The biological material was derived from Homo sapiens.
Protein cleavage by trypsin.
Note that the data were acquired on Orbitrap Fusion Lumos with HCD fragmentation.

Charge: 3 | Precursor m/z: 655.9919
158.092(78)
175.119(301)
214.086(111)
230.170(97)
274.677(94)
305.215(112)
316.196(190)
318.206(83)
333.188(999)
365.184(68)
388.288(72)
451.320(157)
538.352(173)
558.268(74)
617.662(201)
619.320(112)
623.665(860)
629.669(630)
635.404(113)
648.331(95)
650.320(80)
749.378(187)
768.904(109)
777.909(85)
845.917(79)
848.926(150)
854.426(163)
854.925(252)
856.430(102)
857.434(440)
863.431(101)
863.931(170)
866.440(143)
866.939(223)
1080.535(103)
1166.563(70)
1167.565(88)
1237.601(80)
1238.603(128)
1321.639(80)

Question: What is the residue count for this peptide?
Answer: The peptide is 16 residues long.

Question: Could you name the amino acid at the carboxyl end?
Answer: Arginine [R].

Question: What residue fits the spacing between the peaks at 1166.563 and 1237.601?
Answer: The observed gap, 71.038, agrees with the residue mass of alanine (A), 71.037.

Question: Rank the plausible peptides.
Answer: (+304.21)-SRT(+79.97)ASGSSVTSLDGTR - high; else (+304.21)-S(+79.97)RTASGSSVTSLDGTR - very low
The doubt is over which residue is modified.

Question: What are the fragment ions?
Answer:
  158.09 y1-NH3
  175.12 y1
  274.68 b2²⁺
  305.22 cleaved tag
  316.20 b3-H3PO4²⁺
  333.19 y3
  365.18 b3²⁺
  648.33 y6
  650.32 parent-NH3³⁺
  749.38 y7
  1166.56 y12
  1167.57 y12 M+1
  1237.60 y13

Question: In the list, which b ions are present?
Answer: b2 and b3.

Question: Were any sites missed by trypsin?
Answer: The missed-cleavage count is 1, with no cut after R2.

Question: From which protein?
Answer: Protein NDRG1 (NDRG1, Q92597), residues 326 to 341.

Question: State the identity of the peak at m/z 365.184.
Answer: For m/z 365.184, the assignment is b3²⁺: the first 3 residues (SRT), charge 2+.